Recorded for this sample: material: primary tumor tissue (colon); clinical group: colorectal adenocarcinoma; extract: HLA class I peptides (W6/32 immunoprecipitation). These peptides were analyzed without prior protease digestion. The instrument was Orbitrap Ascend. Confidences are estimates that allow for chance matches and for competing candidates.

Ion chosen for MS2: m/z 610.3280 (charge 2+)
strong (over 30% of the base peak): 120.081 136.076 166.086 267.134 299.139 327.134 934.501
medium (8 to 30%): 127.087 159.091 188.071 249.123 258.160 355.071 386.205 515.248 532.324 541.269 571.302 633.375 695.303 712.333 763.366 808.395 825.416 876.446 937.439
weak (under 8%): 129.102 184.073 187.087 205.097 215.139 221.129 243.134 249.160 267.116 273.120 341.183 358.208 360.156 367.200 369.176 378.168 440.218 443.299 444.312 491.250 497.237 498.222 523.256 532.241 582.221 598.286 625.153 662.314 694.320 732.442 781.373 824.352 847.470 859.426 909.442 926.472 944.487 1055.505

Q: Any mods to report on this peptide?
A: No, none to report.

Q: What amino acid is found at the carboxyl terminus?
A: Phenylalanine (F).

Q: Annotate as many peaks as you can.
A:
imm. F	120.081
y8+	934.501
y1+	166.086
imm. W	159.091
y5+	633.375
y4+	532.324
a2+	258.160
y7+	847.470
y6+	732.442
y6-NH3++	358.208

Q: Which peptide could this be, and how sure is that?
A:
1) VWSDVTPLRF | 0.99
Likely also present: YYITGNLETF (2+, m/z 610.80): y2+ 267.134, b2+ 327.134, b3+ 440.218, b4+ 541.269, b5+ 598.286, b6+ 712.333, y7+ 781.373, b7+ 825.416, b9+ 1055.505